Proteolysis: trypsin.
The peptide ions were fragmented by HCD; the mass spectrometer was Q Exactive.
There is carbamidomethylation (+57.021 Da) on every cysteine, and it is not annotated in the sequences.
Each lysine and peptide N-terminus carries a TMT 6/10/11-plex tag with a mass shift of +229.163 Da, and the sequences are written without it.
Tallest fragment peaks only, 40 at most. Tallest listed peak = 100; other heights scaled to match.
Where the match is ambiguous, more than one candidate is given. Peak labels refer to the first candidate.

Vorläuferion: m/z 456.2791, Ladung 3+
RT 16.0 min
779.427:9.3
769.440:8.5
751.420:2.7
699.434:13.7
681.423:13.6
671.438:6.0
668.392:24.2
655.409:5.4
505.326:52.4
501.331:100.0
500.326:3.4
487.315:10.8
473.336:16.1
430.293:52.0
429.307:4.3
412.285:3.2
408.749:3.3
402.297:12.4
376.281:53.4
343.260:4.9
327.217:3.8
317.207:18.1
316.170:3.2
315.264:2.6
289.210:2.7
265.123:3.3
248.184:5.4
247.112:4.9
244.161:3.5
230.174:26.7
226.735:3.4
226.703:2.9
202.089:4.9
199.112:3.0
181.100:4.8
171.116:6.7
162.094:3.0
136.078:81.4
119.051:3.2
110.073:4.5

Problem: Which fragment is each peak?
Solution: y1 +K at 376.281; y2 +E at 505.326; y3 +Y at 668.392; y4 +T at 769.440; b1 +S at 317.207; b2 +L at 430.293; b3 +A at 501.331; b5 +PT at 699.434; y2-H2O at 487.315; y2-H2O++ at 244.161; y4-H2O at 751.420; b2-H2O at 412.285; b5-H2O at 681.423; a1 at 289.210; a2 at 402.297; a3 at 473.336; a5 at 671.438; internal-PT-CO at 171.116; internal-PT-H2O at 181.100; internal-PT at 199.112; internal-TY-H2O at 247.112; internal-TY at 265.123; imm(Y) at 136.078; whole tag at 230.174

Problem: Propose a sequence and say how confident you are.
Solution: SLAPTYEK [0.99]

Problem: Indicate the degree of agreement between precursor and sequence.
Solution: Theoretical m/z 456.2709; mass error +17.9 ppm.

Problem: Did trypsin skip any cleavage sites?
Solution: Count: 0.